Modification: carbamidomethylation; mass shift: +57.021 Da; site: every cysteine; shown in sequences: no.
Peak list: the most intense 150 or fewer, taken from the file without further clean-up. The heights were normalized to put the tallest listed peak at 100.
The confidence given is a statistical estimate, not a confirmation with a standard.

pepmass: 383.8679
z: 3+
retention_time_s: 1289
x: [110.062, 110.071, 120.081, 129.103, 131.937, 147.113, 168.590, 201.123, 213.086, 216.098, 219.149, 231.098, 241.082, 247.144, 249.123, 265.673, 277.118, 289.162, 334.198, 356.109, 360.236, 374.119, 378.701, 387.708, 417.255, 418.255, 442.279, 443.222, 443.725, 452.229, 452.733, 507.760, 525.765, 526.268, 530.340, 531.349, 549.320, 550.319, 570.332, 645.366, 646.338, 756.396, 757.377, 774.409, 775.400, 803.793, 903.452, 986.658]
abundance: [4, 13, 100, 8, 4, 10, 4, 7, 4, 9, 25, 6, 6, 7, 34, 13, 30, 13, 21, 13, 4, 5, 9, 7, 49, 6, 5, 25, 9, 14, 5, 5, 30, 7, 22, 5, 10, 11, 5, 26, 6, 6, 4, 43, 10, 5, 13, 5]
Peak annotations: 147.113 -> y1 +K, 360.236 -> y3 +GR, 417.255 -> y4 +G, 530.340 -> y5 +I, 265.673 -> y5^2, 645.366 -> y6 +D, 774.409 -> y7 +E, 387.708 -> y7^2, 903.452 -> y8 +E, 452.229 -> y8^2, 525.765 -> y9^2 +F, 247.144 -> b2 +VF, 129.103 -> y1-H2O, 756.396 -> y7-H2O, 757.377 -> y7-NH3, 378.701 -> y7-H2O^2, 443.222 -> y8-H2O^2, 219.149 -> a2, 249.123 -> int. FE-CO, 277.118 -> int. FE, 356.109 -> int. EED-H2O, 374.119 -> int. EED, 120.081 -> Imm-F, 418.255 -> y4 M+1, 443.725 -> y8-H2O^2 M+1, 452.733 -> y8^2 M+1, 526.268 -> y9^2 M+1
Possible sequences:
1) VFEEDIGGRK	0.99
Formula: C50H80N14O17
Calculated monoisotopic mass: 1148.5826 Da
Explained intensity: 77%
From protein: Glycerol-3-phosphate dehydrogenase [NAD(+)], cytoplasmic (Gpd1, P13707)
Protein positions: 40-49
Peptide ends: one end was not made by the enzyme
Order taken from the database: G8-R9

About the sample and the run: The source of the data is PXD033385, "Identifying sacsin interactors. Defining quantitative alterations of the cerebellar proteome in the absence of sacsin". Organisms in this study: Homo sapiens and Mus musculus. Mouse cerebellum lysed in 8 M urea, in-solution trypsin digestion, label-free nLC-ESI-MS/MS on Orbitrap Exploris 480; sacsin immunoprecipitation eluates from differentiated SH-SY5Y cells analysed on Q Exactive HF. Protein cleavage by trypsin. The peptide ions were fragmented by HCD.